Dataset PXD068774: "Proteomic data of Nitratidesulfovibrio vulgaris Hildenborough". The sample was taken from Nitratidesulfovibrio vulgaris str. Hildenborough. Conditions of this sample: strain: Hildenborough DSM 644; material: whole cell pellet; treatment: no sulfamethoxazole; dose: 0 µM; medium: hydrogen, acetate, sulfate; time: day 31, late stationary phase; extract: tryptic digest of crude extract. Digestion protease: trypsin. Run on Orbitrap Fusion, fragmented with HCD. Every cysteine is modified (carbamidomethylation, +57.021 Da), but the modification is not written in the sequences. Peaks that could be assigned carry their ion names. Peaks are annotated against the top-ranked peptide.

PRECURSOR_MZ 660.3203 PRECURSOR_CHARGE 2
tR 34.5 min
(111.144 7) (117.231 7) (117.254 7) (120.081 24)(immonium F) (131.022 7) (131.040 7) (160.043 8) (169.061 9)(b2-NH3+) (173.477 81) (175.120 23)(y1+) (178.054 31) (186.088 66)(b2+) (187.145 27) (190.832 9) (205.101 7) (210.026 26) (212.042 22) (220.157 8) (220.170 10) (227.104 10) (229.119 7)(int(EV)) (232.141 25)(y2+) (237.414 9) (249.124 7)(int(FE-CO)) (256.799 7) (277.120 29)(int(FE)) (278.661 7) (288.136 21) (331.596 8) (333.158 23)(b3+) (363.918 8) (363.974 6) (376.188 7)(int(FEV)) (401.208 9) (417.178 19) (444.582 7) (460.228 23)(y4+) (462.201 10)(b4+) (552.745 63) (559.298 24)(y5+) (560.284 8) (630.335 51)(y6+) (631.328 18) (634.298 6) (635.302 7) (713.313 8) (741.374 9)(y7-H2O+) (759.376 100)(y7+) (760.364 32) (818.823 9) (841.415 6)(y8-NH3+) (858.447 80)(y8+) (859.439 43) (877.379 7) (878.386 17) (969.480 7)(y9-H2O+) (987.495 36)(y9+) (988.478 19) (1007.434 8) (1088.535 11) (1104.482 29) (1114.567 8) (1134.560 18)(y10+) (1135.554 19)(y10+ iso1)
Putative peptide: ANFEVEAVNNGR
Certainty: 0.99
PTMs: none | Intensity explained: 47% | Bond coverage: 9 of 11 | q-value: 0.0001 | Source protein: Chemotaxis protein CheV (cheV-1, Q72G07) | Position in protein: 206-217 | Residues the ladder does not order: A1-N2